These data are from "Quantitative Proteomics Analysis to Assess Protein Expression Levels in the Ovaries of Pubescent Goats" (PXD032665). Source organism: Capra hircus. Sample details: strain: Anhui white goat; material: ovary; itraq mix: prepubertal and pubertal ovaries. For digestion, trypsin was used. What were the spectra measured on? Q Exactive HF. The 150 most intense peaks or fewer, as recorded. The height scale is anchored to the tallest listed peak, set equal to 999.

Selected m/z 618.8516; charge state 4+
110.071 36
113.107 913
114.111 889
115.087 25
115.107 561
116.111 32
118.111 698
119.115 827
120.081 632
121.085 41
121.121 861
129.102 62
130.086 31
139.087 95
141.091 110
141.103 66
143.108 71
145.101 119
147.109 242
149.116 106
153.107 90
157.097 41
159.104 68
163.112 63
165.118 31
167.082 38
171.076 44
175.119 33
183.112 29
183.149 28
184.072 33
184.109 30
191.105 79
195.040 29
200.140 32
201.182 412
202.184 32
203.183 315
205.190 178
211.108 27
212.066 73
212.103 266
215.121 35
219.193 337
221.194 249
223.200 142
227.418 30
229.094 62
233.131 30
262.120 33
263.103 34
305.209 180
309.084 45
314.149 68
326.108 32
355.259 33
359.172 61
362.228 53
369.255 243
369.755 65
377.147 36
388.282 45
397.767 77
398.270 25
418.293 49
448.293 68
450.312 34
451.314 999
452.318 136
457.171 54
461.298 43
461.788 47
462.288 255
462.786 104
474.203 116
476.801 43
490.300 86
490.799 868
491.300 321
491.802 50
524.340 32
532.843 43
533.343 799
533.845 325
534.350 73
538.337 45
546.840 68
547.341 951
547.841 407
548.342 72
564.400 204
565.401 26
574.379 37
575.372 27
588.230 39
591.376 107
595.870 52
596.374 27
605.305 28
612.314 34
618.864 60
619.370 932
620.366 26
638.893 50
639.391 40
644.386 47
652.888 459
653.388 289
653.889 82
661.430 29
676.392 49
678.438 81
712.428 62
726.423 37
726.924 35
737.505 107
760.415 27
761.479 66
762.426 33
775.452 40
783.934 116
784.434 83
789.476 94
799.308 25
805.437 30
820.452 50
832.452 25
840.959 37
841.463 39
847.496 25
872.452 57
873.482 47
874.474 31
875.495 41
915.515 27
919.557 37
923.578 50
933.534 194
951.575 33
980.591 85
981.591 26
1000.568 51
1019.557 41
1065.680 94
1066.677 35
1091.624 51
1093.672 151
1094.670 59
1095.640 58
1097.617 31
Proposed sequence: (+304.21)-K(+304.21)GEGLPNFDNNNIK(+304.21) - 0.99
Mods: an iTRAQ 8-plex tag on the N-terminus, an iTRAQ 8-plex tag on K1 and an iTRAQ 8-plex tag on K14 | Theoretical neutral mass: 2471.3900 Da | Precursor mass error: -5.2 ppm | Share of listed intensity explained: 57% | Backbone bonds with an ion: 13 of 13 | Order not shown by the fragments: none
Peaks accounted for: 451.314 y_1 +K(+304.21); 564.400 y_2 +I; 678.438 y_3 +N; 737.505 b_1 +(+304.21)-K(+304.21); 369.255 b_1++; 397.767 b_2++ +G; 923.578 b_3 +E; 462.288 b_3++; 980.591 b_4 +G; 490.799 b_4++; 1093.672 b_5 +L; 547.341 b_5++; 595.870 b_6++ +P; 652.888 b_7++ +N; 726.423 b_8++ +F; 783.934 b_9++ +D; 840.959 b_10++ +N; 775.452 y_4-NH3; 538.337 b_5-H2O++; 832.452 b_10-NH3++; 1065.680 a_5; 212.103 internal PN; 229.094 internal NN; 263.103 internal FD; 305.209 tag ion; 113.107 reporter; 114.111 reporter; 115.107 reporter; 116.111 reporter; 118.111 reporter; 119.115 reporter; 121.121 reporter; 369.755 b_1++ M+1; 398.270 b_2++ M+1; 452.318 y_1 M+1; 462.786 b_3++ M+1; 491.300 b_4++ M+1; 491.802 b_4++ M+2; 547.841 b_5++ M+1; 548.342 b_5++ M+2; 565.401 y_2 M+1; 596.374 b_6++ M+1; 653.388 b_7++ M+1; 653.889 b_7++ M+2; 726.924 b_8++ M+1; 784.434 b_9++ M+1; 841.463 b_10++ M+1; 981.591 b_4 M+1; 1066.677 a_5 M+1; 1094.670 b_5 M+1